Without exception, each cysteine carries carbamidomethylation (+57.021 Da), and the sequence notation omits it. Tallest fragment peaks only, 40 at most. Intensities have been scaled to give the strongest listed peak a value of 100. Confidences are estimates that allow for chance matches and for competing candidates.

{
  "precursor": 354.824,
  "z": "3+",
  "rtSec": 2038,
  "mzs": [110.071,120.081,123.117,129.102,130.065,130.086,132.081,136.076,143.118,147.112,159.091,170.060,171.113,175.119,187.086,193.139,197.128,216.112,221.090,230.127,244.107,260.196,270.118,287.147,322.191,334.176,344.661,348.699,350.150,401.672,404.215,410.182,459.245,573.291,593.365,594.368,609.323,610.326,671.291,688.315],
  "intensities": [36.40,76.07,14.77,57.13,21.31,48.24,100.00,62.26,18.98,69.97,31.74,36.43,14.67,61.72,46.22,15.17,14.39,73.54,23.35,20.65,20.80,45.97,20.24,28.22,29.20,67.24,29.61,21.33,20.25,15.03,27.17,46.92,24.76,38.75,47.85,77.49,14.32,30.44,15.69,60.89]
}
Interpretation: GWMDNHFR (confidence 99%)
PTMs: none
Chemical formula: C47H63N15O12S
Explained intensity: 40%
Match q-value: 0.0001
From protein: Apolipoprotein C-III (Apoc3, P33622)
Location: 61-68
Observed mass: 1061.450 Da
Stretches of unproven order: G1-W2
Annotation:
* 120.081 = imm. F
* 216.112 = a_2
* 175.119 = y_1
* 688.315 = y_5
* 410.182 = y_6++
* 573.291 = y_4
* 110.071 = imm. H
* 159.091 = imm. W
* 344.661 = y_5++
* 322.191 = y_2
* 287.147 = y_4++
* 459.245 = y_3
* 244.107 = b_2
* 230.127 = y_3++
* 671.291 = y_5-NH3
* 401.672 = y_6-NH3++

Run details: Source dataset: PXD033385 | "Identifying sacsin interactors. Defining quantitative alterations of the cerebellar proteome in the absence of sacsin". Species listed for the study: Homo sapiens and Mus musculus. Recorded for this sample: strain: C57BL/6; material: cerebellum; genotype: wild type; extract: whole tissue lysate (8 M urea); method: Orbitrap Exploris 480. Enzyme used for proteolysis: trypsin. Spectra were acquired by HCD fragmentation.